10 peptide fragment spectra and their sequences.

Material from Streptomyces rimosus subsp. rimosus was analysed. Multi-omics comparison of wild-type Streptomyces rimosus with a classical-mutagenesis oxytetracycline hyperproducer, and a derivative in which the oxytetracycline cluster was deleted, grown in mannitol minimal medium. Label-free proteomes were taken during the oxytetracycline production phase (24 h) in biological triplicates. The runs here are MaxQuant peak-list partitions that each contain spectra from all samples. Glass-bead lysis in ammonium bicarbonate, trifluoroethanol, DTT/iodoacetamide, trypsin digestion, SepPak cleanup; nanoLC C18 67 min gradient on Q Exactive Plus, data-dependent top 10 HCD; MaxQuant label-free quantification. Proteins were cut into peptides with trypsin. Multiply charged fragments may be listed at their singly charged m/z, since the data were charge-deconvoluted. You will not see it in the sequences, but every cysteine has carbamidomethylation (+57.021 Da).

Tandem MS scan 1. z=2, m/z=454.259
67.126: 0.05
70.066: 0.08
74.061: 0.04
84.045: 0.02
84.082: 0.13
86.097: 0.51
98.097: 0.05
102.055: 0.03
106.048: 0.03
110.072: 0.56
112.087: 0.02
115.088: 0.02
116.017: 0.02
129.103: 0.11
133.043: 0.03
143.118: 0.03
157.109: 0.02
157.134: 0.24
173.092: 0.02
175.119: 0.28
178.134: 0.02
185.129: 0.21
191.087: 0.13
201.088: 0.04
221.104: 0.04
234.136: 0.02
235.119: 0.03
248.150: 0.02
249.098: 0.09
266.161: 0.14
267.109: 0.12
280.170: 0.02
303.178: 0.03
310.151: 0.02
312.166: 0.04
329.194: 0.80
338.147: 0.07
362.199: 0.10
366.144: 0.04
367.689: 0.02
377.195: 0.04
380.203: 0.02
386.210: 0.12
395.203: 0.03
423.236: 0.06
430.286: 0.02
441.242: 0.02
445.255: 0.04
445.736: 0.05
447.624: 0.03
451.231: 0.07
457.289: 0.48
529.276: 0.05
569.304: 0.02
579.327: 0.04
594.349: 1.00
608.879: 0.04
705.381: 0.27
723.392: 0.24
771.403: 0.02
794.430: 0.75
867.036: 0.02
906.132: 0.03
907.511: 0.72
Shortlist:
* IAEHKPGR (prob. 99%)
Peak identities: 594.349 y5, 329.194 y3, 794.430 y7, 907.511 precursor, 110.072 immonium H, 86.097 immonium L/I, 457.289 y4, 175.119 y1, 705.381 y6-H2O, 723.392 y6, 157.134 a2, 185.129 b2, 266.161 HK internal, 84.082 immonium K-NH3, 267.109 EH internal, 362.199 y6++, 249.098 EH-H2O internal, 70.066 immonium P, 451.231 b4, 338.147 AEH internal, 423.236 a4, 377.195 EHK-H2O internal, 312.166 y3-NH3, 201.088 AE internal, 445.255 precursor-H2O++, 579.327 b5, 102.055 immonium E, 395.203 EHK internal, 112.087 immonium R-NH3, 84.045 immonium E-H2O, 173.092 AE-CO internal, 157.109 y1-H2O

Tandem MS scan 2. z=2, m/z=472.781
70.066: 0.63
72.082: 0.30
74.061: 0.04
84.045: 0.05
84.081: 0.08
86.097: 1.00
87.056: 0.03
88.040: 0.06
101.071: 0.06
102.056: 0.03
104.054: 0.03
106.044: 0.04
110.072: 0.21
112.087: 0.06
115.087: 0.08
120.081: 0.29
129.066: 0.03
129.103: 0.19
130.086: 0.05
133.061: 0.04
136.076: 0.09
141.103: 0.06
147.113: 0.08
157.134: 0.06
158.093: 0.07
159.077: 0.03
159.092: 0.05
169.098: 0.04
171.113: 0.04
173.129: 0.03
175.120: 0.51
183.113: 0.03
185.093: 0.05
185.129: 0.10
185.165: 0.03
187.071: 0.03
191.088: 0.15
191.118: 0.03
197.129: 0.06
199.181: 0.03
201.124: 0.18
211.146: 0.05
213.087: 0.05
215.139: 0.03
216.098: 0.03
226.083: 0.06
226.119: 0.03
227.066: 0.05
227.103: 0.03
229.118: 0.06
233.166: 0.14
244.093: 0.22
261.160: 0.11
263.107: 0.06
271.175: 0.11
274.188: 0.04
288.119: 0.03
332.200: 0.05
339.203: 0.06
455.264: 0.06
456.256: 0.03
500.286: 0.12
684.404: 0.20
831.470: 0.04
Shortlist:
* LFALPEVR (prob. 98%)
Peak identities: 86.097 immonium L/I, 70.066 immonium P, 175.120 y1, 72.082 immonium V, 120.081 immonium F, 684.404 y6, 201.124 EV-CO internal, 233.166 a2, 500.286 y4, 261.160 b2, 185.129 AL internal, 158.093 y1-NH3, 157.134 AL-CO internal, 229.118 EV internal, 112.087 immonium R-NH3, 211.146 LP internal, 84.045 immonium E-H2O, 332.200 b3, 274.188 y2, 831.470 y7, 102.056 immonium E, 227.103 PE internal

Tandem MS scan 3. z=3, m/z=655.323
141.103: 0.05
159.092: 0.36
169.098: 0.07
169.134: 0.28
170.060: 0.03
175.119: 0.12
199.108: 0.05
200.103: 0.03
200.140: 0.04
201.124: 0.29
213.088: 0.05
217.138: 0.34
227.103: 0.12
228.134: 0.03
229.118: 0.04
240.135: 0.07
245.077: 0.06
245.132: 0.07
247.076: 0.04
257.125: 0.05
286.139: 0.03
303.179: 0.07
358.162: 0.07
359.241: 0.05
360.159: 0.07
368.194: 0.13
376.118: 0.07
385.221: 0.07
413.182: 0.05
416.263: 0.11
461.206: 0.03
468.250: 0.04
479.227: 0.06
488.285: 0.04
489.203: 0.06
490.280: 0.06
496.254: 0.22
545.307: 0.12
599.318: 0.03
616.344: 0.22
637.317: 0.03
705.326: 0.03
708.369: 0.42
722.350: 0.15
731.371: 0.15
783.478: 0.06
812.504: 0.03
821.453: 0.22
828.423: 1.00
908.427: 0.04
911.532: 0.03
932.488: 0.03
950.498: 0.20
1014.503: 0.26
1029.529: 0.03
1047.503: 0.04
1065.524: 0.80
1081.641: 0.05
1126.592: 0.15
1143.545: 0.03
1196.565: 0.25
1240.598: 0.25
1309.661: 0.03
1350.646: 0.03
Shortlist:
* DLPAAQQPEWPDQEALR (prob. 99%)
Peak identities: 828.423 y7, 159.092 immonium W, 201.124 a2, 1014.503 y8, 1240.598 y10, 616.344 y5, 496.254 PAAQQ internal, 731.371 y6, 368.194 PAAQ internal, 175.119 y1, 240.135 PAA internal, 359.241 y3, 413.182 PEW internal, 488.285 y4, 229.118 b2, 468.250 b5, 599.318 y5-NH3, 1143.545 y9, 1350.646 y11-H2O

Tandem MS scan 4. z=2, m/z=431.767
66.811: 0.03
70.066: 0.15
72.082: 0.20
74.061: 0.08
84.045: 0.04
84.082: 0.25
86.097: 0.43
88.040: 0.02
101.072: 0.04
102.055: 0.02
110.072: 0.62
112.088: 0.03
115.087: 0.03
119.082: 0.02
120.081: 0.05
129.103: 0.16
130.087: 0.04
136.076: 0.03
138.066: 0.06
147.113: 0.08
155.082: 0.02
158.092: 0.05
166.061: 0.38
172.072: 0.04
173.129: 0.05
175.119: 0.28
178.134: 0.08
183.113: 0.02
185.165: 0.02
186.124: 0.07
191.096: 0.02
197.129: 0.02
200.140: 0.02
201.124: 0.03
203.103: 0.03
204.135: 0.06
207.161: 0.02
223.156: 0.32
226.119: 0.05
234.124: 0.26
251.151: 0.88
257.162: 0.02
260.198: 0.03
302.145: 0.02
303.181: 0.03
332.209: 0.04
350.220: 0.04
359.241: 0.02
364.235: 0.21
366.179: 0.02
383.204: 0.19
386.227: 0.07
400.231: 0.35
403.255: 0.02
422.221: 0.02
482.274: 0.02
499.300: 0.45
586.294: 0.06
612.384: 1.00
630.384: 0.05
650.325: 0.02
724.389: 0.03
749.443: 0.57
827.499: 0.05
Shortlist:
* LHLVPQR (prob. 99%)
Peak identities: 612.384 y5, 251.151 b2, 110.072 immonium H, 749.443 y6, 499.300 y4, 86.097 immonium L/I, 400.231 y3, 223.156 a2, 175.119 y1, 364.235 b3, 72.082 immonium V, 383.204 y3-NH3, 70.066 immonium P, 158.092 y1-NH3, 226.119 PQ internal, 84.045 immonium Q-NH3, 101.072 immonium Q, 350.220 HLV internal, 303.181 y2, 112.088 immonium R-NH3, 197.129 VP internal, 482.274 y4-NH3

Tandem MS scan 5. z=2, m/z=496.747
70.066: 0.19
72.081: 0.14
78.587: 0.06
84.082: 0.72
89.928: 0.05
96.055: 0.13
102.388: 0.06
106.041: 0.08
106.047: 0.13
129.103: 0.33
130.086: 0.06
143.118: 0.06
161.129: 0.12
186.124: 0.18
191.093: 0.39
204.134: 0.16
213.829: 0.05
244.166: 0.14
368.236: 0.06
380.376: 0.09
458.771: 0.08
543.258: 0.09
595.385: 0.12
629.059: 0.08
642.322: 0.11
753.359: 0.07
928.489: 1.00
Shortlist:
* GRAEEVM[Oxidation]GK (prob. 90%)
Peak identities: 84.082 immonium K-NH3, 129.103 y1-H2O, 186.124 y2-H2O, 204.134 y2, 72.081 immonium V, 642.322 b6, 543.258 b5, 130.086 y1-NH3

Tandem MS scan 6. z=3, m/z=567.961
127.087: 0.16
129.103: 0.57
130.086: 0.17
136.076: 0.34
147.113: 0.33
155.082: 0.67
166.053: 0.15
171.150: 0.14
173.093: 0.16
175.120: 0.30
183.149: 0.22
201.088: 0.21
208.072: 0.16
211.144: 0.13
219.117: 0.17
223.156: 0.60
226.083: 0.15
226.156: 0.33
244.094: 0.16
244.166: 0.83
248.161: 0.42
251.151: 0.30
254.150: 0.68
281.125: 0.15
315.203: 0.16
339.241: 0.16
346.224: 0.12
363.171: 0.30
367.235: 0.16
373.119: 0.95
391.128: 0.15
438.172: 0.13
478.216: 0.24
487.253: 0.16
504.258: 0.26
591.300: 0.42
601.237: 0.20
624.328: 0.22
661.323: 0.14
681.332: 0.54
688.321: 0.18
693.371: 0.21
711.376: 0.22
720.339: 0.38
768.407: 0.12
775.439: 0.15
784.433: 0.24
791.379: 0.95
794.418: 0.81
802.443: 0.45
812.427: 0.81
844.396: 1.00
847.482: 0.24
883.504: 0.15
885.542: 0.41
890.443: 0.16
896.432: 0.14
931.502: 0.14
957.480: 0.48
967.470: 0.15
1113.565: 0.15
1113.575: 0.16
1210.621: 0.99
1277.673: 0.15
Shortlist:
* VVRPDGSTVAELDDTK (prob. 99%)
Peak identities: 791.379 y7, 812.427 b8, 794.418 b8-H2O, 129.103 y1-H2O, 591.300 y5, 248.161 y2, 720.339 y6, 147.113 y1, 478.216 y4, 784.433 a8, 711.376 b7, 693.371 b7-H2O, 130.086 y1-NH3, 890.443 y8, 173.093 y3-H2O++, 487.253 y9-H2O++, 171.150 a2

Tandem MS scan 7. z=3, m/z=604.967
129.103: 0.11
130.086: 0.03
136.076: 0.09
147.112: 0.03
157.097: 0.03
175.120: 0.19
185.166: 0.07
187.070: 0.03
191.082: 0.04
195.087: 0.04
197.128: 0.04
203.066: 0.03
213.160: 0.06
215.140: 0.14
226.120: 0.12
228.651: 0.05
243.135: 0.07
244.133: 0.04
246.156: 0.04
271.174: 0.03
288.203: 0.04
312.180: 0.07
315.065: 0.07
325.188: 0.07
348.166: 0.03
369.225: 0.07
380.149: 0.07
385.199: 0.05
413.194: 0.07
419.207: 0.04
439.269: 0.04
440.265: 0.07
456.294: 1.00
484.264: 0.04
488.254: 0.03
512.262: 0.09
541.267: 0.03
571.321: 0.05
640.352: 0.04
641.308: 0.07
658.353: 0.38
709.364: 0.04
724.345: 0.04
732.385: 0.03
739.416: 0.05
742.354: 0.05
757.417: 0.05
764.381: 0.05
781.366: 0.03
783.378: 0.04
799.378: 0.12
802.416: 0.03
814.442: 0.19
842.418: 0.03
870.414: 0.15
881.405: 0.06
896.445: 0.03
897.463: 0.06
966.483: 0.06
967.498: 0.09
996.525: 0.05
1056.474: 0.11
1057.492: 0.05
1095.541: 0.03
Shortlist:
* FAGHVETGAEGVSDPAIR (prob. 99%)
Peak identities: 456.294 y4, 658.353 y6, 175.120 y1, 814.442 y8, 870.414 b9, 799.378 b8, 129.103 GV-CO internal, 1056.474 b11, 512.262 b5, 641.308 b6, 413.194 b4, 571.321 y5, 228.651 y4++, 757.417 y7, 996.525 y10-H2O, 742.354 b7, 739.416 y7-H2O, 385.199 a4, 288.203 y2, 439.269 y4-NH3, 484.264 a5, 724.345 b7-H2O, 195.087 GH internal, 842.418 a9, 187.070 EG internal, 781.366 b8-H2O, 271.174 y2-NH3, 157.097 GV internal, 203.066 SD internal

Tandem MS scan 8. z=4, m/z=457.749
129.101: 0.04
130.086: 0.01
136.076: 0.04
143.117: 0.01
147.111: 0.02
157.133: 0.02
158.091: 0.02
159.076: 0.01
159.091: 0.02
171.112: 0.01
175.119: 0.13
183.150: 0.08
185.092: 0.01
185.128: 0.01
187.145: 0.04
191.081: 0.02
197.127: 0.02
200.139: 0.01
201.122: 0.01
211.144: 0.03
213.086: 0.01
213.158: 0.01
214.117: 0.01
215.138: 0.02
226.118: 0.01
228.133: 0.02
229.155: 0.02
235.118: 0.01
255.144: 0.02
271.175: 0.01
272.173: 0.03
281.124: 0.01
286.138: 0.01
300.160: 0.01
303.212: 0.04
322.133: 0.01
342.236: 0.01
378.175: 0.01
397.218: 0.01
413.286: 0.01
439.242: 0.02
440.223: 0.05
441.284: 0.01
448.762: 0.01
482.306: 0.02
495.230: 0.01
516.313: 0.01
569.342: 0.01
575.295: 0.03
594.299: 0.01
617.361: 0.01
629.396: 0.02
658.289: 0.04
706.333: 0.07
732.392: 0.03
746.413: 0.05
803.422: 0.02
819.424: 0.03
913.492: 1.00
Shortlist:
* TAGHGAYPLTLSGLADKR (prob. 90%)
Peak identities: 175.119 y1, 746.413 y7, 136.076 immonium Y, 658.289 b7, 303.212 y2, 158.091 y1-NH3, 495.230 b6, 378.175 b8++

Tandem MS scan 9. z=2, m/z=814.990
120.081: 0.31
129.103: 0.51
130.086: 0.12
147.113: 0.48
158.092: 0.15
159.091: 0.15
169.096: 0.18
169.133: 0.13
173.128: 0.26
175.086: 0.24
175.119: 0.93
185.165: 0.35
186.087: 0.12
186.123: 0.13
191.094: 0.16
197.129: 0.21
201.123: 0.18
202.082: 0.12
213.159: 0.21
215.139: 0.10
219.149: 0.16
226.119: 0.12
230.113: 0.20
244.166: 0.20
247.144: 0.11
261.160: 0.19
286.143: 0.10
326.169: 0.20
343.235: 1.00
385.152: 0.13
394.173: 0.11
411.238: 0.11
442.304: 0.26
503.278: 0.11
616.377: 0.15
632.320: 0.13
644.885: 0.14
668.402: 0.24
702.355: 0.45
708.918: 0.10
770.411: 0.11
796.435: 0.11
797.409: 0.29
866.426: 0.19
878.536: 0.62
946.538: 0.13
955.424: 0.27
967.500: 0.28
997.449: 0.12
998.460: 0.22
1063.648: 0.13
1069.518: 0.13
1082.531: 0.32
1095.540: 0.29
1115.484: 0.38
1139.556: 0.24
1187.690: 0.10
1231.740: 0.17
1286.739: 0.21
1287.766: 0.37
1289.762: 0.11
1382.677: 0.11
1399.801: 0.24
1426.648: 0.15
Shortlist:
* VIQGPAGKPLPEVPVK (prob. 99%)
Peak identities: 343.235 y3, 878.536 y8, 129.103 y1-H2O, 147.113 y1, 185.165 a2, 442.304 y4, 668.402 y6, 1399.801 y14-NH3, 213.159 b2, 1286.739 b13, 326.169 PEV internal, 1231.740 y12, 616.377 y12++, 644.885 y13++, 1063.648 y10, 130.086 y1-NH3, 226.119 GPA internal, 708.918 y14++, 1187.690 b12

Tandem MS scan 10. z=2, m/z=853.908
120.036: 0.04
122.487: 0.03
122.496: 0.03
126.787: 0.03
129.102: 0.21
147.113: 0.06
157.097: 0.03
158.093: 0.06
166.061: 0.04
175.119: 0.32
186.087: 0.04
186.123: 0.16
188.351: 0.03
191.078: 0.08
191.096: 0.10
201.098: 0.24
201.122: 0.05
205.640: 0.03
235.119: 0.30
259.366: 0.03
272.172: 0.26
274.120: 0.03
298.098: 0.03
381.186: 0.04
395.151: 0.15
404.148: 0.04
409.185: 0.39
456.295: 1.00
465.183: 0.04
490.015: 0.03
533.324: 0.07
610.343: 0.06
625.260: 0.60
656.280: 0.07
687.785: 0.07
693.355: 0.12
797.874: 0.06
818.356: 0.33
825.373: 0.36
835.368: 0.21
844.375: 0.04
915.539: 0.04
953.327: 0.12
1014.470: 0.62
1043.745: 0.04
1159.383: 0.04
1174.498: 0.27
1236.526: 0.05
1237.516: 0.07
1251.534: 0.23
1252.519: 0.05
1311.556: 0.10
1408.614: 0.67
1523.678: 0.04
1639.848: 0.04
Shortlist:
* IGKPHCPECGDPIAR (prob. 90%)
Peak identities: 456.295 y4, 1408.614 y12, 1014.470 y9, 175.119 y1, 235.119 PH internal, 1174.498 y10, 1251.534 b11, 186.123 GK internal, 395.151 PHC internal, 693.355 b6, 1311.556 y11, 656.280 y11++, 533.324 b5, 158.093 y1-NH3, 610.343 y6-H2O, 298.098 HC internal